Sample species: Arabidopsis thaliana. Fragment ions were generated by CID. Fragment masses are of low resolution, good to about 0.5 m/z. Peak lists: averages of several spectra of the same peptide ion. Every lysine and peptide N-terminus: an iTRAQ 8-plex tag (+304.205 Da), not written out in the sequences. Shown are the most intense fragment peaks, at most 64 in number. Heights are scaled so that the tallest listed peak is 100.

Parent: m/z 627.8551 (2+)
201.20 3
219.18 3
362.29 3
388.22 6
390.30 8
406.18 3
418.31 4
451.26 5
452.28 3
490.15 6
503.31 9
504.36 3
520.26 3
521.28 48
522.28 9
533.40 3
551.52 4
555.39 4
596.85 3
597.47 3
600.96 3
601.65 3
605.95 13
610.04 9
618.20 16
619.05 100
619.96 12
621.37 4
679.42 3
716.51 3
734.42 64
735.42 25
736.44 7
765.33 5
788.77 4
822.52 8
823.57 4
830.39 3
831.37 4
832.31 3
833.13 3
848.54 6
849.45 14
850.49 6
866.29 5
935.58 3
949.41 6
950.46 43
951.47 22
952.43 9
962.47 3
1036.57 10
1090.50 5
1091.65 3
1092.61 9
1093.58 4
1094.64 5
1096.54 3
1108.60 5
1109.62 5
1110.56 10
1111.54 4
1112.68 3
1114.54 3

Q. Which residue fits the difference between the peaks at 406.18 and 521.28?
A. The residue mass of aspartate (D) is 115.03, which matches the gap of 115.10.

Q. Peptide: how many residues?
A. A total of 8 residues.

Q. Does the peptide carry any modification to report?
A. No modification to report.

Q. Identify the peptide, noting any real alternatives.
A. TDLMTITR
How sure: 0.99

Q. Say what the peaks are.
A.
490.15 y4
621.37 y5
734.42 y6
849.45 y7
406.18 b1
521.28 b2
765.33 b4
716.51 y6-H2O
831.37 y7-H2O
503.31 b2-H2O
848.54 b5-H2O
619.05 precursor-H2O++
504.36 b2-H2O M+1
522.28 b2 M+1
735.42 y6 M+1
850.49 y7 M+1

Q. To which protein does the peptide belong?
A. Fructose-1,6-bisphosphatase, cytosolic (CYFBP, Q9MA79), residues 10 to 17.

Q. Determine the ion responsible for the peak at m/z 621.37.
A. What appears at m/z 621.37 is y5, namely the last 5 residues (MTITR), charge 1+.